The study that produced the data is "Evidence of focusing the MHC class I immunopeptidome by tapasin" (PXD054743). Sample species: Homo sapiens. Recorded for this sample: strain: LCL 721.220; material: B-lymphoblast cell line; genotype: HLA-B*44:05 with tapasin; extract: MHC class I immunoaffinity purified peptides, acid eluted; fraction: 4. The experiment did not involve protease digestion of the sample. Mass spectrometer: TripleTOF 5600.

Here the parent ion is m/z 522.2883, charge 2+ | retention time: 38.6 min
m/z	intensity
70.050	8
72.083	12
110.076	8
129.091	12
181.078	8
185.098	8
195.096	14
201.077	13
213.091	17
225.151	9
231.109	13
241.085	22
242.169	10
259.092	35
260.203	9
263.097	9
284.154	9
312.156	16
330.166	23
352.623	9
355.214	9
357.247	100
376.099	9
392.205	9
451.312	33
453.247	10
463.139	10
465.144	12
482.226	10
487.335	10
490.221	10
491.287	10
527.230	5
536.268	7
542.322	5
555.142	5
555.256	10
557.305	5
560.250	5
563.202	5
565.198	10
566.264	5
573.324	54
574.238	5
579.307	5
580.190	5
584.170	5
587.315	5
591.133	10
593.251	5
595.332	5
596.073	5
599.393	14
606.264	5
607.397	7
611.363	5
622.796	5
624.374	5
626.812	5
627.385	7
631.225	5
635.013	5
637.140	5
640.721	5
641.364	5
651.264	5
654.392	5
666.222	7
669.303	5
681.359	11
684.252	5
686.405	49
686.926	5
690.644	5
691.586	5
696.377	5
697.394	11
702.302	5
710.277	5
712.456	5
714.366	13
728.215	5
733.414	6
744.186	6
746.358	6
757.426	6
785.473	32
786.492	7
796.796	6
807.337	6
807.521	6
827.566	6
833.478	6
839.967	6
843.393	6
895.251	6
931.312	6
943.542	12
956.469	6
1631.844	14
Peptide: EEVLTDPKI 0.99
Molecular formula: C46H78N10O17
Precursor error: +7.1 ppm
Intensity explained: 32%
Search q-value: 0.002
Source protein: Neurofibromin (NF1, P21359)
Protein positions: 2607-2615
Ion assignments:
mz,ion
72.083,imm(V)
241.085,b2-H2O
259.092,b2
330.166,a3
357.247,y3
573.324,y5
669.303,b6-H2O
686.405,y6
785.473,y7